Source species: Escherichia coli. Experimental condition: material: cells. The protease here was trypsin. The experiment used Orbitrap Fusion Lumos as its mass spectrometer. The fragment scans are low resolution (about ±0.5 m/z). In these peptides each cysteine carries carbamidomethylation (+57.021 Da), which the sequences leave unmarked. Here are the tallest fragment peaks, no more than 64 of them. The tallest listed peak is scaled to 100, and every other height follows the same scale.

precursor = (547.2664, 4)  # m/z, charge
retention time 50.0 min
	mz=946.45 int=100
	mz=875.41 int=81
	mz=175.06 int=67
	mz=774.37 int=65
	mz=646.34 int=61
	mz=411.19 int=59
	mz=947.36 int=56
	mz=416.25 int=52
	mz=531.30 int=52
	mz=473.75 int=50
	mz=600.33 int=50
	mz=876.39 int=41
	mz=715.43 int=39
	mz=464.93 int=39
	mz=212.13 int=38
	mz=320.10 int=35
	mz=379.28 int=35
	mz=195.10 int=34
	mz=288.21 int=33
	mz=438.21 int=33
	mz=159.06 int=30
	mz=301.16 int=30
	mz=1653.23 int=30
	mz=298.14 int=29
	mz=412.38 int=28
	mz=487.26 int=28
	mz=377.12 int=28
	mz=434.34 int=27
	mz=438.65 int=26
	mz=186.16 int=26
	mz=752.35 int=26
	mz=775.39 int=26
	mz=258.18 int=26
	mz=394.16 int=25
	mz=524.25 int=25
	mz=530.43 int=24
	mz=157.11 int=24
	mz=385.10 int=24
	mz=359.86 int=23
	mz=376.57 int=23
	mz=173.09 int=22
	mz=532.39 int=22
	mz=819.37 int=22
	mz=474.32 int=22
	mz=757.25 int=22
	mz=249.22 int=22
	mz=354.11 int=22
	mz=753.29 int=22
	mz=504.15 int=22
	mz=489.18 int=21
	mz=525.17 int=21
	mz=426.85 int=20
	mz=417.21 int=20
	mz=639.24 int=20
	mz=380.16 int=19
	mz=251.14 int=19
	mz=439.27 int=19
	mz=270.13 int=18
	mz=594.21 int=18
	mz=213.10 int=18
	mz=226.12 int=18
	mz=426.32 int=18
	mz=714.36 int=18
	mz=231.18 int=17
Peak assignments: 157.11 y1-H2O | 175.06 y1 | 270.13 y2-H2O | 288.21 y2 | 320.10 b5++ | 377.12 b6++ | 411.19 b3 | 416.25 y3 | 417.21 y3 M+1 | 438.21 y7++ | 473.75 y8++ | 524.25 b4 | 531.30 y4 | 532.39 y4 M+1 | 646.34 y5 | 752.35 b6 | 757.25 y6-NH3 | 774.37 y6 | 775.39 y6 M+1 | 819.37 b15-H2O++ | 875.41 y7 | 876.39 y7 M+1 | 946.45 y8 | 947.36 y8 M+1
Candidate sequences: {"ICHLNNCATGVATQDDKLR": "secure, 99%"}
Molecular formula: C88H148N30O31S2
Intensity explained: 50%
Cleavages seen: 12 of 18
Taxon: Escherichia coli
Observed mass: 2185.036 Da
Order taken from the database: I1-H3, C7-V11